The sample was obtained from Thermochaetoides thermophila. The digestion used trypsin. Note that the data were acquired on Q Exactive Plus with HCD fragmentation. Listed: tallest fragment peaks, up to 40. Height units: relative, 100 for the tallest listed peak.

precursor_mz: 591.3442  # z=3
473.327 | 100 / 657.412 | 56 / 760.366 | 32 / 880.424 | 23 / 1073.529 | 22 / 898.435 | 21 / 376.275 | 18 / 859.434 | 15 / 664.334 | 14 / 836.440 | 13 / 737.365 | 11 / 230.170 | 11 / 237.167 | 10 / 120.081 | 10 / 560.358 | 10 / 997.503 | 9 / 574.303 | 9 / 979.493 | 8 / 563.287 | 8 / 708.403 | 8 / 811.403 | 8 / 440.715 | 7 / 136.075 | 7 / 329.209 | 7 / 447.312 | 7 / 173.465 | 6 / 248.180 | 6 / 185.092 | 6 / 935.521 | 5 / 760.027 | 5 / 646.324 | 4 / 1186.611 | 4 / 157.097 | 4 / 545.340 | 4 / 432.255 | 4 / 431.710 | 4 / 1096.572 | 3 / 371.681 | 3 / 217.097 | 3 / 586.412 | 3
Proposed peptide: [TMT6plex]-DVDGSGVVDLIPK[TMT6plex] [0.98]
PTMs: a TMT 6/10/11-plex tag on the N-terminus and a TMT 6/10/11-plex tag on K13
Chemical formula: C73[13C]8H136N16[15N]2O25
Monoisotopic mass: 1771.0133 Da
Mass error: -1.4 ppm
Matched intensity: 43%
Bonds covered: 6 of 12
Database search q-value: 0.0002
Neutral mass: 1771.011 Da
What each peak is: {"internal GV": 157.10, "whole tag": 230.17, "y2^2+": 237.17, "y1": 376.28, "y2": 473.33, "y3": 586.41, "b6": 760.37, "b7": 859.43, "b9": 1073.53, "b10": 1186.61}